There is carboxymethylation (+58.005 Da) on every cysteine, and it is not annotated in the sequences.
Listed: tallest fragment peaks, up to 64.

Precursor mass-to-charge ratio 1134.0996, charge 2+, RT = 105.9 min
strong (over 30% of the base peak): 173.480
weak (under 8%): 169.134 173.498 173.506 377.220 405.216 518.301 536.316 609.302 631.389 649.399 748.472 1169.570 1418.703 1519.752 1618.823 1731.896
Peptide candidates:
* EPPVLIVTPLEDQQVYVGDR | 90%
Chemical formula: C102H163N25O33; Matched intensity: 23%
Explained peaks: b(4)-H2O at 405.22, b(5)-H2O at 518.30, b(5) at 536.32, y(5) at 609.30, b(6)-H2O at 631.39, b(6) at 649.40, b(7) at 748.47, y(12) at 1418.70, y(13) at 1519.75, y(14) at 1618.82, y(15) at 1731.90

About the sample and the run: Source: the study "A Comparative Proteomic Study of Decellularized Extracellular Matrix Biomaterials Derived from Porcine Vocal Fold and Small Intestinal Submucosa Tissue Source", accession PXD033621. Organism(s): Sus scrofa. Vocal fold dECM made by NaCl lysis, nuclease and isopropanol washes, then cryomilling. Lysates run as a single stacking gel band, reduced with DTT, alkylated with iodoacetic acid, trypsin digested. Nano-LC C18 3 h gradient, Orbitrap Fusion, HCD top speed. Digestion protease: trypsin. The instrument used was Orbitrap Fusion.